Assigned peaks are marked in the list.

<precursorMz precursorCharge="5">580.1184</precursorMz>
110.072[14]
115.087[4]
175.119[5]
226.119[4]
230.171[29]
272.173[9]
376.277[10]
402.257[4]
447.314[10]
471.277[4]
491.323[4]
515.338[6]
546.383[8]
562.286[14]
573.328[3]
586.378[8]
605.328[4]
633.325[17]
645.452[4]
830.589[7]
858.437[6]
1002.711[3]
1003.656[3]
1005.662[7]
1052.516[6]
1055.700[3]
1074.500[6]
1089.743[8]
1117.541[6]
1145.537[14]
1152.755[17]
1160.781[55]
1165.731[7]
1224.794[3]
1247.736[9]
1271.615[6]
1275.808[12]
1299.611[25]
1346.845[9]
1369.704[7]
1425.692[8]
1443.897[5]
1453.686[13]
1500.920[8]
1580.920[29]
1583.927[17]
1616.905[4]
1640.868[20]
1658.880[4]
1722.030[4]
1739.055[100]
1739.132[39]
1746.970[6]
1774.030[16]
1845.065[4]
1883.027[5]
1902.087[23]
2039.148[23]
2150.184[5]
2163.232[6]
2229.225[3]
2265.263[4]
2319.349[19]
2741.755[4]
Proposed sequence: none found
Observed mass: 2895.556 Da

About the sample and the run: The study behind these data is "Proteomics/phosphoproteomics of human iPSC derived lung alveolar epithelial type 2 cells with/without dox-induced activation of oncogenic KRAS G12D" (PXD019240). This sample is of Homo sapiens origin. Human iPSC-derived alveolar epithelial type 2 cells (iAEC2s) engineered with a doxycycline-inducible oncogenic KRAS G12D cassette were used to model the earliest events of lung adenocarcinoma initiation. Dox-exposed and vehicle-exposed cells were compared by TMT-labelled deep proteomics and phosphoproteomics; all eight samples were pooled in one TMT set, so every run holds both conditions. Sample details: strain: iPSC line with NKX2-1 GFP and SFTPC tdTomato reporters; material: iPSC-derived alveolar epithelial type 2 cells; genotype: doxycycline-inducible KRAS G12D in AAVS1; extract: whole proteome; tmt mix: doxycycline vs vehicle. Protease for the digest: trypsin. Which instrument? Q Exactive HF-X. These are deconvoluted peaks, so an ion of higher charge, the precursor included, can appear at its 1+ m/z.